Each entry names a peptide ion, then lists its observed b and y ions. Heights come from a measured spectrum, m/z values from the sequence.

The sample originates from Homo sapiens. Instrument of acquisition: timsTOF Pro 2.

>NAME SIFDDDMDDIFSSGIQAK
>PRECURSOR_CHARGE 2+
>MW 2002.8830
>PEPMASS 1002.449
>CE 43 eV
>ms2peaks
(346.208 59) [y3], (459.293 10) [y4], (463.219 38) [b4], (516.314 28) [y5], (578.246 10) [b5], (603.346 75) [y6], (690.378 100) [y7], (693.273 62) [b6]
(824.313 34) [b7], (837.446 30) [y8], (939.340 32) [b8], (950.531 72) [y9], (1054.367 21) [b9], (1065.557 36) [y10], (1167.451 10) [b10], (1180.584 22) [y11]
(1311.625 52) [y12], (1426.652 26) [y13], (1541.679 10) [y14], (1545.605 23) [b14], (1656.706 20) [y15], (1658.689 13) [b15]

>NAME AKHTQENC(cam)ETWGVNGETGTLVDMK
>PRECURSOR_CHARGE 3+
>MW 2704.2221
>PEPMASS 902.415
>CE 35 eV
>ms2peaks
(393.180 65) [y3], (438.246 29) [b4], (485.214 39) [b8 2+], (492.249 44) [y4], (525.760 29) [y10 2+], (549.735 35) [b9 2+], (582.782 32) [y11 2+], (600.259 67) [b10 2+]
(605.333 23) [y5], (660.827 28) [y13 2+], (693.299 100) [b11 2+], (695.347 6) [b6], (721.810 28) [b12 2+], (753.867 9) [y14 2+], (763.402 15) [y7], (771.344 35) [b13 2+]
(828.365 39) [b14 2+], (856.876 7) [b15 2+], (864.450 44) [y8], (921.397 29) [b16 2+], (971.921 21) [b17 2+], (993.492 31) [y9], (1050.514 14) [y10], (1050.956 18) [b19 2+]
(1098.463 24) [b9], (1157.032 33) [b21 2+], (1164.557 45) [y11], (1199.511 25) [b10], (1214.545 18) [b22 2+], (1263.625 15) [y12], (1320.646 7) [y13], (1385.590 33) [b11]
(1506.726 18) [y14]

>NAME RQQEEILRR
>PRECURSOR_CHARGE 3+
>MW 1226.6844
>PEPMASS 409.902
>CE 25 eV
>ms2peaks
(343.719 100) [y5 2+], (408.240 51) [y6 2+], (413.226 26) [b3], (449.243 54) [b7 2+], (527.294 61) [b8 2+], (536.299 73) [y8 2+], (542.268 13) [b4], (557.388 64) [y4]
(671.311 40) [b5], (784.395 12) [b6]

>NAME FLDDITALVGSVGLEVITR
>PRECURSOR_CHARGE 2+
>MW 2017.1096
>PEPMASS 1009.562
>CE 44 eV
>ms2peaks
(276.167 51) [y2], (389.251 29) [y3], (488.319 34) [y4], (604.298 13) [b5], (617.362 73) [y5], (776.383 100) [b7], (787.467 83) [y7], (889.467 18) [b8]
(973.568 46) [y9], (988.535 33) [b9], (1030.589 31) [y10], (1129.658 13) [y11], (1242.742 12) [y12], (1313.779 30) [y13], (1414.826 43) [y14]

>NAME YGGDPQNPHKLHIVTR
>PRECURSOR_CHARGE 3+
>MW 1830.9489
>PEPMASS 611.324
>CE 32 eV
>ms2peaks
(278.114 9) [b3], (393.140 20) [b4], (488.319 12) [y4], (502.312 22) [y8 2+], (550.838 71) [y9 2+], (720.415 100) [y12 2+], (738.462 32) [y6], (834.950 38) [y15 2+]
(866.557 38) [y7], (1003.616 20) [y8]

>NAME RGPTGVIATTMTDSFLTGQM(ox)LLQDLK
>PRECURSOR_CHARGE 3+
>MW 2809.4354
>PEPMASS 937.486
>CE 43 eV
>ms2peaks
(375.224 100) [y3], (503.282 58) [y4], (581.810 40) [y10 2+], (593.816 42) [b12 2+], (616.366 18) [y5], (681.404 75) [b7], (729.451 70) [y6], (1004.544 18) [y8]
(1085.577 37) [b11], (1162.614 40) [y10], (1218.617 40) [b23 2+], (1388.684 17) [b14], (1422.766 23) [y12]

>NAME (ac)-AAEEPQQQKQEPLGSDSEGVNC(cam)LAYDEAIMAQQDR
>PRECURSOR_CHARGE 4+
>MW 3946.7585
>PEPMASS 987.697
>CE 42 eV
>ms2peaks
(418.204 73) [y3], (443.177 55) [b4], (617.300 56) [y5], (748.341 100) [y6], (1061.504 15) [y9], (1075.995 93) [b20 2+], (1085.481 79) [y19 2+], (1309.602 14) [b11]
(1320.089 35) [y24 2+]

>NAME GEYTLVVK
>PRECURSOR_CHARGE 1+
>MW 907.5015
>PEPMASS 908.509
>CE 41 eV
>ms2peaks
(345.250 100) [y3], (451.182 85) [b4], (458.334 18) [y4], (564.266 82) [b5], (663.335 40) [b6], (722.445 49) [y6], (762.403 45) [b7]